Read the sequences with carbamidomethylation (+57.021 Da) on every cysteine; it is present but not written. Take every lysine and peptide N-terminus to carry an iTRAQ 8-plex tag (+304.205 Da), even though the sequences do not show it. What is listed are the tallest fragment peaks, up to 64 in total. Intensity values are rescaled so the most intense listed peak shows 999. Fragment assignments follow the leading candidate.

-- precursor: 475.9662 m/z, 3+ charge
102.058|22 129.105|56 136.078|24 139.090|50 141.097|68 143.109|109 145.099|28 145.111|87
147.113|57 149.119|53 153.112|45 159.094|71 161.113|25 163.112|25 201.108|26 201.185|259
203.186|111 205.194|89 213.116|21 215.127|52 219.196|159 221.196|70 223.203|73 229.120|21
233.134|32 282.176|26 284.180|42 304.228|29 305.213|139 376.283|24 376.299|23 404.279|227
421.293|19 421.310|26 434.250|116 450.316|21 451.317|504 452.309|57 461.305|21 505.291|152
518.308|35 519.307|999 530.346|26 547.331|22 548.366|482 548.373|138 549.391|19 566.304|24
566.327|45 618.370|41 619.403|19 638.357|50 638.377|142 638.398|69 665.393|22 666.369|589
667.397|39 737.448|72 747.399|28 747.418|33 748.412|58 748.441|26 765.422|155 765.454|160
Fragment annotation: 305.213 (whole tag), 376.283 (a1), 404.279 (b1), 451.317 (y1), 519.307 (b2), 548.373 (y2), 638.377 (a3), 666.369 (b3), 737.448 (a4), 765.454 (b4)
Proposed peptide: VDFVIPK
Confidence: 99%
PTMs: only the fixed ones | Molecular formula: C54[13C]14H112N14[15N]2O16 | Calculated monoisotopic mass: 1424.8853 Da | Precursor mass error: -5.9 ppm | Matched intensity: 47% | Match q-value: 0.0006 | Protein match: Cold shock domain containing E1 (CSDE1, A0ABI7YGP8) | Taxon: Felis catus | Residues whose order the peaks leave open: none

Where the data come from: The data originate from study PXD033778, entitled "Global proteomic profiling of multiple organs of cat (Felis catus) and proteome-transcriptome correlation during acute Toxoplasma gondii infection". Organism(s): Felis catus. Sample details: time: 7 days post-infection. Digestion of the proteins employed trypsin. Spectrometer: TripleTOF 5600.